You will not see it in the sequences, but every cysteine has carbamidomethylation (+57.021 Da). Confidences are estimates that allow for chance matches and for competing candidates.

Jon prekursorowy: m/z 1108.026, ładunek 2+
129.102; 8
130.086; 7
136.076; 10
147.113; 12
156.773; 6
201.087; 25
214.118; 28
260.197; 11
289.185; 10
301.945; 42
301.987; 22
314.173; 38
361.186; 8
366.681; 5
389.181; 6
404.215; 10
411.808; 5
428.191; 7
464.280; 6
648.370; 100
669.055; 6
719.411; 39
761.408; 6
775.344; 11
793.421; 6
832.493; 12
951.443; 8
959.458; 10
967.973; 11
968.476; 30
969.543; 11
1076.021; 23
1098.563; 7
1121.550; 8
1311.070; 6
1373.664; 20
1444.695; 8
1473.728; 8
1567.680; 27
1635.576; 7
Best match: AEIYSDYM[+15.9949]QEHLAPSGFLK (high)
Modifications: oxidation on M8; Molecular formula: C100H147N23O32S; Monoisotopic mass: 2214.0303 Da; Cleavages seen: 9 of 18; Neutral mass: 2214.037 Da; Order taken from the database: A1-E2, Y4-E10, P14-S15, G16-F17
Ions assigned:
648.370: y_6
719.411: y_7
314.173: b_3
1567.680: b_13
201.087: b_2
1076.021: precursor-64^2+
832.493: y_8
147.113: y_1
260.197: y_2
969.543: y_9
775.344: b_13-18^2+
136.076: imm. Y
951.443: y_16^2+
129.102: y_1-18
130.086: y_1-17
389.181: int(PSGF)
464.280: y_4

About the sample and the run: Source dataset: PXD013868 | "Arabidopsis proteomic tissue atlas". The specimen is from Arabidopsis thaliana. Sample conditions: strain: Columbia-0; genotype: wild type. Proteolysis: trypsin. Spectra were recorded on Q Exactive HF using HCD fragmentation.